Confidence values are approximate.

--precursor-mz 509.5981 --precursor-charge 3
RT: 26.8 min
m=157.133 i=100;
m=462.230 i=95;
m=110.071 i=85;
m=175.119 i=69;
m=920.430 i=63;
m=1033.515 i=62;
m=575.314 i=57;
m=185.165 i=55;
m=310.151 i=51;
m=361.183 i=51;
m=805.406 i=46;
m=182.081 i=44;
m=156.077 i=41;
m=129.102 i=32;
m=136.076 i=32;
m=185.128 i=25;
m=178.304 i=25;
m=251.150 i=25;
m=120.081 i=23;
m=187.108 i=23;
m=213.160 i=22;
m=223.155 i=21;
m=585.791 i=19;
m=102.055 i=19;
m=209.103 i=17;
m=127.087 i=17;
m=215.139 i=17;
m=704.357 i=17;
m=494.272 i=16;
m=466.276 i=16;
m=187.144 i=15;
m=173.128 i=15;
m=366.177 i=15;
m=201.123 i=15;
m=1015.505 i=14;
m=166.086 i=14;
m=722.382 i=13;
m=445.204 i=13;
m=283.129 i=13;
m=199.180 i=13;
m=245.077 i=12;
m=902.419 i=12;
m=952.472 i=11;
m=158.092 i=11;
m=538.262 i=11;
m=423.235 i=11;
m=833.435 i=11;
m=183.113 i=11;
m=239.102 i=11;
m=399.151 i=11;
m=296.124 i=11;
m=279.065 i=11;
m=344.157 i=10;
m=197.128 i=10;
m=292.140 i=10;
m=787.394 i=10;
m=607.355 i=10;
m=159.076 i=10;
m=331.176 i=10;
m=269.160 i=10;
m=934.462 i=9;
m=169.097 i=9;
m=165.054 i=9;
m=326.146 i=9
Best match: ALTAHLDTELTGER
Confidence: 0.99
Next best: none
Mods: none | Calculated monoisotopic mass: 1525.7736 Da | Precursor error: -0.8 ppm | Intensity explained: 67% | Cleavages seen: 10 of 13 | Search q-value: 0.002 | From protein: C-type lectin domain-containing protein (O3P69_005516, A0AAW0UC35) | Residues: 64-77 | Protein's organism: Scylla paramamosain | Order taken from the database: A1-L2, T3-A4, G12-E13
What each peak is: imm(E) (102.055) | imm(H) (110.071) | a2 (157.133) | y1-NH3 (158.092) | int. TG (159.076) | y1 (175.119) | b2 (185.128) | int. LT-CO (187.144) | int. LT-H2O (197.128) | int. AH (209.103) | int. LT (215.139) | int. HL-CO (223.155) | int. HL (251.150) | int. TAH-H2O (292.140) | int. TAH (310.151) | y3-NH3 (344.157) | y3 (361.183) | int. HLD (366.177) | int. LTAH (423.235) | y4-NH3 (445.204) | y4 (462.230) | a5 (466.276) | b5 (494.272) | y5 (575.314) | y10^2+ (585.791) | b6 (607.355) | y6 (704.357) | b7 (722.382) | y7-H2O (787.394) | y7 (805.406) | y8-H2O (902.419) | y8 (920.430) | b9-H2O (934.462) | b9 (952.472) | y9-H2O (1015.505) | y9 (1033.515)

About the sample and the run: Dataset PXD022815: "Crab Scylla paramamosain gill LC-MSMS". The sample is from Scylla paramamosain. Digestion protease: trypsin. Acquired on Orbitrap Fusion Lumos with HCD.